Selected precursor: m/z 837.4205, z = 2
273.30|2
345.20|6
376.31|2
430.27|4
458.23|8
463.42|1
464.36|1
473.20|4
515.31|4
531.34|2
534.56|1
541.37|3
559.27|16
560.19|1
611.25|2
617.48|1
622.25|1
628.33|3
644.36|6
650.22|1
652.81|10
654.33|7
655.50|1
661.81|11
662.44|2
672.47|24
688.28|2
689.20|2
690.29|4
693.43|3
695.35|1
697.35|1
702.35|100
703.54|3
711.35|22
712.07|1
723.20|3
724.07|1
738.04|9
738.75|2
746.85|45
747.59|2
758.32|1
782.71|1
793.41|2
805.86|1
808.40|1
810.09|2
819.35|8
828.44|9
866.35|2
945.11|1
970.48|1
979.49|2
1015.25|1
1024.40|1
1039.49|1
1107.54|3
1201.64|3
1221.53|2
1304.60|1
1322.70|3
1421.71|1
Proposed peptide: [+229.1629]-YWASELQNTVAY (fairly high)
Modified residues: a TMT 6/10/11-plex tag on the N-terminus | Calculated mass: 1672.8300 Da | Bonds covered: 5 of 11 | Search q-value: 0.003 | Cleavage: one end was not made by the enzyme
Fragment matches:
828.44 → precursor-H2O++
1322.70 → b9
1107.54 → b7
979.49 → b6
1221.53 → b8
866.35 → b5

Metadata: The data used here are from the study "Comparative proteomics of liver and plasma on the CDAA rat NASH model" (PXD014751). The sample comes from Rattus norvegicus. The sample: strain: Han Wistar (RjHan:WI); time: 12 weeks on diet; diet: CDAA and CSAA animals mixed in one TMT plex. Cleavage enzyme: trypsin. The fragmentation method was CID, and the measurements were made on Orbitrap Fusion Lumos. Fragment masses are of low resolution, good to about 0.5 m/z.